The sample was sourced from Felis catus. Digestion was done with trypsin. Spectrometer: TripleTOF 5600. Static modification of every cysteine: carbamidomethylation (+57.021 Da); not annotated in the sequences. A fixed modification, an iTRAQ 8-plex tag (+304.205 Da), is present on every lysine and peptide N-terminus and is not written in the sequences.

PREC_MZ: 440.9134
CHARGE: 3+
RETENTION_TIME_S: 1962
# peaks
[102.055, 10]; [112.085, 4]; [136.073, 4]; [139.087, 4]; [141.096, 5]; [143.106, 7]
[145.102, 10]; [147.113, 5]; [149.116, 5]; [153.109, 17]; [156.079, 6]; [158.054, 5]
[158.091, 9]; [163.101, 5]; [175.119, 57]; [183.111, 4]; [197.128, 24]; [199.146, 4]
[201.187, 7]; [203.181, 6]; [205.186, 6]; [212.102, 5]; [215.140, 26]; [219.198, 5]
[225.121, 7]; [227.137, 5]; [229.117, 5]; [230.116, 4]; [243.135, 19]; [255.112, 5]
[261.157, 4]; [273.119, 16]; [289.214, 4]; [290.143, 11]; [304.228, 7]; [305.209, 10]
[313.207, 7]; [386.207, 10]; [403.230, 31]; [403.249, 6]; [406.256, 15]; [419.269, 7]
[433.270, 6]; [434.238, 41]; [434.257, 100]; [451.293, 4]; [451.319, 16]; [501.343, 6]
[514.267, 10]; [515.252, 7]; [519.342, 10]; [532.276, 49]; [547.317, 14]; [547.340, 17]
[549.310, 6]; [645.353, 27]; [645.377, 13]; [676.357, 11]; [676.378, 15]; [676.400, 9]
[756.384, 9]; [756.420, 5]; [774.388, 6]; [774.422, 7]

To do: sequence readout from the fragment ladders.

At charge 3+, a precursor m/z of 440.9134 gives a neutral mass of 1319.718 Da.

y series, C-terminal residue first, counted from water plus a proton (19.018):
y1 175.119: +156.101 = R
y2 290.143: +115.024 = D
y3 403.230: +113.087 = L/I
y4 532.276: +129.046 = E
y5 645.353: +113.077 = L/I
y6 774.388: +129.035 = E
Gap between the last y ion and the whole peptide (MH+): 546.34 = maybe E + L/I, after taking off the terminal +304.21; order not shown

Beginning at a proton (1.007), read the b ions from the N-terminus:
b1 434.257: +433.250 = E with the terminal +304.21
b2 547.340: +113.083 = L/I
b3 676.378: +129.038 = E

This spectrum was matched to ELELELDR, which has a computed mass of 1319.724 Da. The mass differences alone cannot distinguish L from I.

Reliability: near certain
Identified fragments: 434.257 [b1+]; 175.119 [y1+]; 532.276 [y4+]; 403.230 [y3+]; 645.353 [y5+]; 215.140 [LE-CO internal]; 243.135 [LE internal]; 547.340 [b2+]; 273.119 [y2-NH3+]; 406.256 [a1+]; 676.378 [b3+]; 290.143 [y2+]; 102.055 [immonium E]; 386.207 [y3-NH3+]; 514.267 [y4-H2O+]; 519.342 [a2+]; 756.384 [y6-H2O+]; 158.091 [y1-NH3+]; 515.252 [y4-NH3+]; 225.121 [LE-H2O internal]; 774.388 [y6+]; 229.117 [LD internal]